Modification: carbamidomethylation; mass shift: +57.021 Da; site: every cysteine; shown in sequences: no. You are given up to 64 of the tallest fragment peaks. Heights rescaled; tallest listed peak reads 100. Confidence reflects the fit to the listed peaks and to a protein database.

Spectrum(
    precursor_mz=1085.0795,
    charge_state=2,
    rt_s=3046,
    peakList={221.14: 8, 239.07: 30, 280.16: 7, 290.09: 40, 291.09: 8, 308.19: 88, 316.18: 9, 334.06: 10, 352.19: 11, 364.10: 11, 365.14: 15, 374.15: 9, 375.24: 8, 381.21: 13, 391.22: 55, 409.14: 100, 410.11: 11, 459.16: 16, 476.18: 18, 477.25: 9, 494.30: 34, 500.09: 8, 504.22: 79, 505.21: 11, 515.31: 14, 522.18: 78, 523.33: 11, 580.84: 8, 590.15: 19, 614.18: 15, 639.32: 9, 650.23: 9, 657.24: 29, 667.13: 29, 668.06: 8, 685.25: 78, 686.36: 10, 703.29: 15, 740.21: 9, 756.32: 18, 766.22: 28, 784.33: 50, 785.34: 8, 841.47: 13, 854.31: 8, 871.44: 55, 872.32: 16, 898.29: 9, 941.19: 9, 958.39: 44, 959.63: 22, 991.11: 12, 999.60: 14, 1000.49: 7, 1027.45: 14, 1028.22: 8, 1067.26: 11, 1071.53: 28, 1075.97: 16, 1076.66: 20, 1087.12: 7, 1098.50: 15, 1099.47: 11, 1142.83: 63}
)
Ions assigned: 409.14 is b4, 308.19 is b3, 504.22 is b5-H2O, 522.18 is b5, 685.25 is b6, 871.44 is y8, 784.33 is b7, 958.39 is y9, 290.09 is b3-H2O, 657.24 is a6, 1071.53 is y10, 590.15 is y5, 756.32 is a7 or y7-H2O, 459.16 is y4, 1075.97 is prec-H2O^2+, 872.32 is y8 M+1, 1098.50 is b11, 703.29 is y6, 1027.45 is b10, 381.21 is a4, 841.47 is b8, 410.11 is b4 M+1, 1099.47 is b11 M+1, 505.21 is b5-H2O M+1, 523.33 is b5 M+1, 686.36 is b6 M+1, 898.29 is b9, 785.34 is b7 M+1, 854.31 is y8-NH3, 280.16 is a3
Proposed peptides:
1) GLHTLYVGGEALSPALMNAVR	very strong, 99%
Calculated mass: 2168.1412 Da
Intensity explained: 62%
Backbone bonds with an ion: 14 of 20
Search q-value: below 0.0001
From protein: Plipastatin synthase subunit E (ppsE, O31827)
Taxon: Bacillus subtilis
Residues the ladder does not order: G1-H3, P14-A15, N18-R21

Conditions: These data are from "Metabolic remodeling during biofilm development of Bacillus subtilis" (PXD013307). The sample under study is from Bacillus subtilis subsp. subtilis NCIB 3610 = ATCC 6051 = DSM 10. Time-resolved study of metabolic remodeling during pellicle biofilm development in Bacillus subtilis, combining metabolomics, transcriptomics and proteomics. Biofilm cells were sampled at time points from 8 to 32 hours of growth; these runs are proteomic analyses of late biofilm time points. The sample: strain: NCIB 3610; material: pellicle biofilm cells; time: 32 h. The peptides result from digestion with trypsin. Fragmented using HCD. Fragment m/z values are accurate only to about 0.5.